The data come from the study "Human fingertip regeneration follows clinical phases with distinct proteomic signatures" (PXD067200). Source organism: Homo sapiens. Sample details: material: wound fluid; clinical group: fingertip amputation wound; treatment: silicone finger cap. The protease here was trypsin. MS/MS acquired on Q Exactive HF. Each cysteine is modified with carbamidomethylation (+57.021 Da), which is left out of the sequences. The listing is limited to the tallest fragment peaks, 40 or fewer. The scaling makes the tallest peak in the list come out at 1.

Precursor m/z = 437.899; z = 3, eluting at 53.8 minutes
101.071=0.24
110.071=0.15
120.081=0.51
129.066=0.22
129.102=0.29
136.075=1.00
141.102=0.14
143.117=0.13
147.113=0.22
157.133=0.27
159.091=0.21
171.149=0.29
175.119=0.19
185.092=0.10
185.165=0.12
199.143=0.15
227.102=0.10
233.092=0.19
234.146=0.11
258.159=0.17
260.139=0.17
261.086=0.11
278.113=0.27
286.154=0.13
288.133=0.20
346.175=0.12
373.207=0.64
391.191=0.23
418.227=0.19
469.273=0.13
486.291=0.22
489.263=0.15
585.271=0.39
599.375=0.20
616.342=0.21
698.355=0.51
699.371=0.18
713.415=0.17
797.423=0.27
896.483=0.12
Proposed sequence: GATWVVLGHSER, 99%
Mods: none
Calculated monoisotopic mass: 1310.6731 Da
Matched intensity: 27%
Bonds covered: 7 of 11
Measured neutral mass: 1310.675 Da
Residues whose order the peaks leave open: G1-A2, T3-W4, G8-H9, S10-E11
Fragment ions: 175.12 = y1, 391.19 = y3, 585.27 = y5, 698.36 = y6, 797.42 = y7, 896.48 = y8, 129.07 = b2, 101.07 = a2, 110.07 = Imm-H, 159.09 = Imm-W